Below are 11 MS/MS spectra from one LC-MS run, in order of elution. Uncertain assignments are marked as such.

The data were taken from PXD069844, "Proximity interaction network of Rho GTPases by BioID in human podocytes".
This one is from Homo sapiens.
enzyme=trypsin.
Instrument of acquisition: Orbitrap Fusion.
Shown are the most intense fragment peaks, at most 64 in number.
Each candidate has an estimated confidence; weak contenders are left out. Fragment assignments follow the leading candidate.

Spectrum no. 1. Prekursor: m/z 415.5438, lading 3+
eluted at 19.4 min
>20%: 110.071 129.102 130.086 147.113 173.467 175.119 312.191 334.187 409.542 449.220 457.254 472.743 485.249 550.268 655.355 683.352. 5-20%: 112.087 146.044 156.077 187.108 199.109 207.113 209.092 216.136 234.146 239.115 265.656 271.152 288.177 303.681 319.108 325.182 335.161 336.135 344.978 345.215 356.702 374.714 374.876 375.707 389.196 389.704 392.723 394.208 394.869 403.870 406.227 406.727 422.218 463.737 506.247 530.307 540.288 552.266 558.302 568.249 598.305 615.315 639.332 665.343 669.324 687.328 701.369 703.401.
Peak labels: y1 = 175.119; y2 = 336.135; y3 = 449.220; y4 = 550.268; y5 = 687.328; b2 = 271.152; b3 = 457.254; b4 = 558.302; y2-17 = 319.108; y5-18(2+) = 335.161; b4-18 = 540.288; b6-18(2+) = 389.704; a4 = 530.307; prec-18(3+) = 409.542; H immonium = 110.071; R-17 immonium = 112.087
Matches:
  RNK[+58.0055]THTLC[+58.0055]R - 0.75
Precursor neutral mass: 1243.610 Da

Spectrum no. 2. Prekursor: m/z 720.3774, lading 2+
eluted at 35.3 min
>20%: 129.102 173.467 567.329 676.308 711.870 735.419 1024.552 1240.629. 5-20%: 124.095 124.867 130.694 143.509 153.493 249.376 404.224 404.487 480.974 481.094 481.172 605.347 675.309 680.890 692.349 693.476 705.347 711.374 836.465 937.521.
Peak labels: y5 = 567.329; y7 = 735.419; y8 = 836.465; y9 = 937.521; y10 = 1024.552; y12 = 1240.629; b7 = 705.347; prec-18(2+) = 711.374; prec-17(2+) = 711.870
Matches:
  KASESTTPAPPTPR - 0.90
Modifications: none
Theoretical neutral mass: 1438.7416 Da
Taxon: Homo sapiens
Precursor neutral mass: 1438.740 Da

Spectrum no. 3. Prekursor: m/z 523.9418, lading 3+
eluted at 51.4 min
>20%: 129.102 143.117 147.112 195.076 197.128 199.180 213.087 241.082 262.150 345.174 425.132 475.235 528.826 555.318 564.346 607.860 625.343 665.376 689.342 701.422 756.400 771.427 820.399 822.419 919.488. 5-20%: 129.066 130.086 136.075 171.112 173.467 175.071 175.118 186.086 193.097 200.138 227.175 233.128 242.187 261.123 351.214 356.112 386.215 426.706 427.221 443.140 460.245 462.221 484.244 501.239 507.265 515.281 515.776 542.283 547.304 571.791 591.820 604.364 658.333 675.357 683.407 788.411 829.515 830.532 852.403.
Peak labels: y1 = 147.112; y5 = 604.364; y6 = 701.422; y6(2+) = 351.214; y7 = 829.515; y9(2+) = 528.826; y10(2+) = 564.346; y11(2+) = 607.860; y12(2+) = 665.376; b2 = 241.082; b3 = 356.112; b4 = 443.140; y1-18 = 129.102; y1-17 = 130.086; y6-18 = 683.407; b4-18 = 425.132; a2 = 213.087; int(PSEL) = 427.221; int(PSELK) = 555.318
Matches:
  EE[-18.0106]DSANLKPSELKK - 0.40
  E[-18.0106]EDSANLKPSELKK - 0.40
  EED[-18.0106]SANLKPSELKK - 0.05
Taxon: Homo sapiens
Precursor neutral mass: 1568.804 Da

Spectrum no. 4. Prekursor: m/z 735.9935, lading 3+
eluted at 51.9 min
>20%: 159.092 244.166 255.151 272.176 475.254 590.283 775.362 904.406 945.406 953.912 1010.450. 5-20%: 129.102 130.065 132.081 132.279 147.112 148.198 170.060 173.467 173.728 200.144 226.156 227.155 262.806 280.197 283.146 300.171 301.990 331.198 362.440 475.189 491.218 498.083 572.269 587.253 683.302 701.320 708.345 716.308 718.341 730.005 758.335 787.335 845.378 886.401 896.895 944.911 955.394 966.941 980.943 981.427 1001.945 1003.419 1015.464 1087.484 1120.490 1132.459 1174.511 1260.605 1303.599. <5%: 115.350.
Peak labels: y1 = 147.112; y2 = 244.166; y3 = 331.198; y5 = 475.254; y6 = 590.283; y7 = 718.341; y8 = 775.362; y9 = 904.406; y11 = 1120.490; y18(2+) = 896.895; y19(2+) = 953.912; y20(2+) = 1010.450; b2 = 300.171; b9 = 1015.464; b13(2+) = 716.308; y1-18 = 129.102; y2-18 = 226.156; y6-18 = 572.269; y7-17 = 701.320; y8-17 = 758.335; y12-18(2+) = 587.253; y19-18(2+) = 944.911; y19-17(2+) = 945.406; y20-17(2+) = 1001.945; a2 = 272.176; W immonium = 159.092
Matches:
  WLNSGRGDEASEEGQN[+0.9840]GSSPK - 0.99
Modifications: deamidation on N16
Theoretical neutral mass: 2204.9570 Da
Taxon: Homo sapiens
Precursor neutral mass: 2204.959 Da

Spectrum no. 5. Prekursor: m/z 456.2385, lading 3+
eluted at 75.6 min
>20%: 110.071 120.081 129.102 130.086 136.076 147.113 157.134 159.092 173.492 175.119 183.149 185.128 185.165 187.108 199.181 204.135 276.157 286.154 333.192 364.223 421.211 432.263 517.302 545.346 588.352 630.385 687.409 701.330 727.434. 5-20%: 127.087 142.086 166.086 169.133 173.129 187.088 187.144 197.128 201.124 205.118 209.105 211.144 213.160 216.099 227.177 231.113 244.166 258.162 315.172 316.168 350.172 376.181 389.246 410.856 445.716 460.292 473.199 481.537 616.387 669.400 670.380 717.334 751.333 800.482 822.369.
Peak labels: y1 = 147.113; y2 = 333.192; y3 = 432.263; y4 = 545.346; y5 = 616.387; b2 = 350.172; b3 = 421.211; b6 = 751.333; b7 = 822.369; y1-18 = 129.102; y1-17 = 130.086; y2-17 = 316.168; Y immonium = 136.076; W immonium = 159.092
Matches:
  YK[+58.0055]ASENAIVWK - 0.75
Precursor neutral mass: 1365.694 Da

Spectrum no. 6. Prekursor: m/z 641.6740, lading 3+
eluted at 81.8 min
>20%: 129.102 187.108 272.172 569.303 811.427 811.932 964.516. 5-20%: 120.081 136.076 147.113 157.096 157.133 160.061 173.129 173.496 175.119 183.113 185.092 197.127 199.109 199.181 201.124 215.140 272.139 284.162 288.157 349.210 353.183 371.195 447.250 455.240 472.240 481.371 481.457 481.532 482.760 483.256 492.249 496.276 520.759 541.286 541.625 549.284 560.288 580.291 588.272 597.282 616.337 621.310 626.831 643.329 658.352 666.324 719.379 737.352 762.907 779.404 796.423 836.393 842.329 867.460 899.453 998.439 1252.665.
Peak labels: y1 = 147.113; y3 = 349.210; y4 = 496.276; y7 = 796.423; y8 = 867.460; y9 = 964.516; y9(2+) = 482.760; y13(2+) = 719.379; y14(2+) = 762.907; y15(2+) = 811.427; y15(3+) = 541.286; b2 = 201.124; y1-18 = 129.102; y7-17 = 779.404; b2-18 = 183.113; b3-18 = 284.162; a2 = 173.129; int(SVT) = 288.157; int(PSSV) = 371.195; int(PSSVT) = 472.240; F immonium = 120.081; y15(3+)+i = 541.625; y15(2+)+i = 811.932
Matches:
  LSTPSSVTK[+58.0055]PANSVFTTK - 0.70
Precursor neutral mass: 1922.000 Da

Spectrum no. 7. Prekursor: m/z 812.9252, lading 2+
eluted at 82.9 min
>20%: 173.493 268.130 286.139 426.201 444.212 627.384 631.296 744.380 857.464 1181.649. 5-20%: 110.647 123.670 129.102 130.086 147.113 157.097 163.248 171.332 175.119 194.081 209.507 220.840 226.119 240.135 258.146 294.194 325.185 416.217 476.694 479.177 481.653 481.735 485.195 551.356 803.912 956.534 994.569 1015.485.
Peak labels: y1 = 147.113; y5 = 631.296; y6 = 744.380; y7 = 857.464; y8 = 956.534; y10 = 1181.649; b1 = 157.097; b2 = 286.139; b4 = 444.212; b9 = 994.569; y1-17 = 130.086; b2-18 = 268.130; b4-18 = 426.201; a1 = 129.102; a2 = 258.146; a4 = 416.217; prec-18(2+) = 803.912; int(PQ) = 226.119; int(PQV) = 325.185; int(PQVLL) = 551.356
Matches:
  [+27.9949]-KESAPQVLLPEEEK - 0.85
Modifications: formylation on the N-terminus
Theoretical neutral mass: 1623.8356 Da
Precursor neutral mass: 1623.836 Da

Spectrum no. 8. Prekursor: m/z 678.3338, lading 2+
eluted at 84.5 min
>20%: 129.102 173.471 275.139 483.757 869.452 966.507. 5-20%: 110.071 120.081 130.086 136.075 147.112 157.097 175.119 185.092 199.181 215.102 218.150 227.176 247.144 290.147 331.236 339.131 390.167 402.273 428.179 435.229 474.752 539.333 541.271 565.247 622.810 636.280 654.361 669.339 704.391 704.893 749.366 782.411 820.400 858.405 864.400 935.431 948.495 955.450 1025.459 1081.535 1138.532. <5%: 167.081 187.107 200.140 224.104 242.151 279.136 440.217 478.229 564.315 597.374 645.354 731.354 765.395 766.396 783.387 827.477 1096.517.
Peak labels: y1 = 147.112; y2 = 218.150; y3 = 331.236; y4 = 402.273; y5 = 539.333; y6 = 654.361; y7 = 782.411; y8 = 869.452; y8(2+) = 435.229; y9 = 966.507; y9(2+) = 483.757; y10 = 1081.535; y10(2+) = 541.271; b2 = 275.139; b3 = 390.167; b10 = 1138.532; y1-18 = 129.102; y1-17 = 130.086; y2-18 = 200.140; y7-17 = 765.395; y9-18 = 948.495; y9-18(2+) = 474.752; a2 = 247.144; prec-18(2+) = 669.339; int(PS-28) = 157.097; int(PS-18) = 167.081; int(PS) = 185.092; int(VD-28) = 187.107; int(VD) = 215.102; int(DPSQ) = 428.179; int(PSQDHA) = 636.280; H immonium = 110.071; F immonium = 120.081
Matches:
  [+27.9949]-FVDPSQDHALAK - 0.80
Precursor neutral mass: 1354.653 Da

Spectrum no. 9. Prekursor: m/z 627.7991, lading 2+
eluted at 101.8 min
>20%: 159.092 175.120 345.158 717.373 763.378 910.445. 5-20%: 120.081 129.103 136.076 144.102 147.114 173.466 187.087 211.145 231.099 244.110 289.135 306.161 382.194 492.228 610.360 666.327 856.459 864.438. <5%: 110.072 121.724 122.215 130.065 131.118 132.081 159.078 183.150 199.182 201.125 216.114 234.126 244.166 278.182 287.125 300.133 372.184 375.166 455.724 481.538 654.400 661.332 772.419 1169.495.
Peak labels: y1 = 175.120; y5 = 666.327; y6 = 763.378; y6(2+) = 382.194; y7 = 910.445; y7(2+) = 455.724; b2 = 159.078; b3 = 345.158; b4 = 492.228; int(GW-28) = 216.114; int(GW) = 244.110; F immonium = 120.081; Y immonium = 136.076; W immonium = 159.092
Matches:
  TGWFPS[+27.9949]NYVR - 0.85
Modifications: formylation on S6
Theoretical neutral mass: 1253.5829 Da
Precursor neutral mass: 1253.584 Da

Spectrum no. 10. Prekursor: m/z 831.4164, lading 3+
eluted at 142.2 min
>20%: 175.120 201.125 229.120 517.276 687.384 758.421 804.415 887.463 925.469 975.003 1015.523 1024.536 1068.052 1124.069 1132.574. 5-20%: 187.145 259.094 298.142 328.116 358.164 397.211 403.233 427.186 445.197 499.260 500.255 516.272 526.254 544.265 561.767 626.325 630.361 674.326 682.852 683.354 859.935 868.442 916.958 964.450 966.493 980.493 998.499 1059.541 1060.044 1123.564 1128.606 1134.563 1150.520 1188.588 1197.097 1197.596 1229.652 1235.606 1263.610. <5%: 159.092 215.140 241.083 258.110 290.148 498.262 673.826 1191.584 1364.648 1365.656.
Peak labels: no ion series assigned
Matches: unidentified
Precursor neutral mass: 2491.227 Da

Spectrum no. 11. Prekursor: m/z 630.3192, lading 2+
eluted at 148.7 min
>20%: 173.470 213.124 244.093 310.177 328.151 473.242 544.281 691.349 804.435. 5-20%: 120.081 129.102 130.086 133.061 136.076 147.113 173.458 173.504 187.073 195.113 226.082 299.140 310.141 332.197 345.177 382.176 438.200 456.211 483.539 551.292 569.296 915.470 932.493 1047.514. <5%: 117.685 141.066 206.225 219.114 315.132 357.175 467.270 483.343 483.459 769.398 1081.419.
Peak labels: y1 = 147.113; y2 = 310.177; y3 = 473.242; y4 = 544.281; y5 = 691.349; y6 = 804.435; y7 = 932.493; y8 = 1047.514; b2 = 213.124; b3 = 328.151; b4 = 456.211; b5 = 569.296; y1-18 = 129.102; y1-17 = 130.086; y7-17 = 915.470; b2-18 = 195.113; b3-18 = 310.141; b4-18 = 438.200; b7-18 = 769.398; int(AD) = 187.073; int(FA) = 219.114; int(DQ) = 244.093; int(ADQ) = 315.132; int(IFA) = 332.197; int(FAY) = 382.176; F immonium = 120.081; Y immonium = 136.076
Matches:
  [+27.9949]-LADQIFAYYK - 0.90
Modifications: formylation on the N-terminus
Theoretical neutral mass: 1258.6234 Da
Precursor neutral mass: 1258.624 Da